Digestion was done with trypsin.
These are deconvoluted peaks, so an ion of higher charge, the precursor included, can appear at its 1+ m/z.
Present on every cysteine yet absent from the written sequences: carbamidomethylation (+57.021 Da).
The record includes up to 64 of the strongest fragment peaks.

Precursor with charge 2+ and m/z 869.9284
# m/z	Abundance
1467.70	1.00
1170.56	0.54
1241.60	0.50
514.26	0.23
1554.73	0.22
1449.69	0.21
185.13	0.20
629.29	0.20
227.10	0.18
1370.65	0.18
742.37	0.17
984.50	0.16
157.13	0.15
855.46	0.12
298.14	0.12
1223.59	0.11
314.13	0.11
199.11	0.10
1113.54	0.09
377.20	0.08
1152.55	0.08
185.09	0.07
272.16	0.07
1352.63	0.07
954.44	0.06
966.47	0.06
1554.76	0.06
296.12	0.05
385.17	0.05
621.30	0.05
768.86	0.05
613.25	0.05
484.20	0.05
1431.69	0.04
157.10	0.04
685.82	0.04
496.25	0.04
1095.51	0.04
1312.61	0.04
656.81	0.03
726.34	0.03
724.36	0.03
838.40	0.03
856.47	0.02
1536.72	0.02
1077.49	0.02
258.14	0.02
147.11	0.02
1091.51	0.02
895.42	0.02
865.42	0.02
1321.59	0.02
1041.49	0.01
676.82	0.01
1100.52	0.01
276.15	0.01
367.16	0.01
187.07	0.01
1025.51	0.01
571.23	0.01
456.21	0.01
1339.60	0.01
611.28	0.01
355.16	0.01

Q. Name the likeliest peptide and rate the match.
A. ALSPEAGEEIIDHTEK, probability 99%

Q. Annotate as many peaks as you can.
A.
y1: 147.11
y2: 276.15
y3: 377.20
y4: 514.26
y5: 629.29
y6: 742.37
y7: 855.46
y8: 984.50
y9: 1113.54
y10: 1170.56
y11: 1241.60
y11^2: 621.30
y12: 1370.65
y12^2: 685.82
y13: 1467.70
y14: 1554.73
b2: 185.13
b3: 272.16
y2-H2O: 258.14
y4-H2O: 496.25
y5-H2O: 611.28
y6-H2O: 724.36
y10-H2O: 1152.55
y11-H2O: 1223.59
y12-H2O: 1352.63
y12-H2O^2: 676.82
y13-H2O: 1449.69
y14-H2O: 1536.72
y14-H2O^2: 768.86
a2: 157.13
int SP-CO: 157.10
int SP: 185.09
int GE: 187.07
int PE-CO: 199.11
int PE: 227.10
int SPE-H2O: 296.12
int PEA: 298.14
int SPE: 314.13
int PEAG: 355.16
int SPEA: 385.17
int PEAGE: 484.20
int PEAGEE: 613.25

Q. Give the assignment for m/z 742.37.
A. Assignment for m/z 742.37: y6, i.e. the last 6 residues (IDHTEK), charge 1+.

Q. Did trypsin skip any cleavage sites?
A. No site was missed.

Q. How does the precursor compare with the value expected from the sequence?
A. Taking 869.9283 as the calculated m/z, the error equals +0.1 ppm.

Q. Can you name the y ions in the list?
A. y1, y2, y3, y4, y5, y6, y7, y8, y9, y10, y11, y12, y13 and y14.